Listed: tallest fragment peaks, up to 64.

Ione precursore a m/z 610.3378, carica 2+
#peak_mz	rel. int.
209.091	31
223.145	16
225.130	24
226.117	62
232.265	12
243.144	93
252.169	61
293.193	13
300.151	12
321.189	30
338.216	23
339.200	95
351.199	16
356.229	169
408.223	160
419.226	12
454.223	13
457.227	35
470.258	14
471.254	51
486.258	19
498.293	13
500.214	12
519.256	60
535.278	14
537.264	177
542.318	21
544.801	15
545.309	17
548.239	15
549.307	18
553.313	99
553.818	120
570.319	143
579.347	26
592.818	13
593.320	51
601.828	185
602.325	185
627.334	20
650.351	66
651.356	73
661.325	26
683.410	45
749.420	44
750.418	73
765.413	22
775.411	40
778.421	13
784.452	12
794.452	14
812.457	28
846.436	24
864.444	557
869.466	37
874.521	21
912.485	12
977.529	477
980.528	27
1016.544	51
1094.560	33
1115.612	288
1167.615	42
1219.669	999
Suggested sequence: NKIDVIEGFGK
Certainty: secure
Mods: none | Error: +0.2 ppm | Bond coverage: 9 of 10 | Measured neutral mass: 1218.661 Da | Stretches of unproven order: G10-K11
Fragment ions: y3 = 351.199, y4 = 408.223, y5 = 537.264, y6 = 650.351, y7 = 749.420, y8 = 864.444, y9 = 977.529, y10++ = 553.313, b2 = 243.144, b3 = 356.229, b4 = 471.254, b5 = 570.319, b6 = 683.410, b7 = 812.457, b8 = 869.466, b9 = 1016.544, y5-H2O = 519.256, y8-H2O = 846.436, y10-NH3++ = 544.801, b2-H2O = 225.130, b2-NH3 = 226.117, b3-H2O = 338.216, b3-NH3 = 339.200, b4-NH3 = 454.223, b7-H2O = 794.452, a7 = 784.452, prec-NH3++ = 601.828, prec = 1219.669, int(DVIE) = 457.227, y10++ 13C = 553.818, prec-NH3++ 13C = 602.325

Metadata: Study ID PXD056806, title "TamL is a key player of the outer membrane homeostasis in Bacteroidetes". The specimen is from Flavobacterium johnsoniae. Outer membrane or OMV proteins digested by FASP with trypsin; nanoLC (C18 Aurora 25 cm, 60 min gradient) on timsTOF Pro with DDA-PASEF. Experimental condition: medium: CYE medium. Digestion was done with trypsin. The experiment used timsTOF Pro as its mass spectrometer.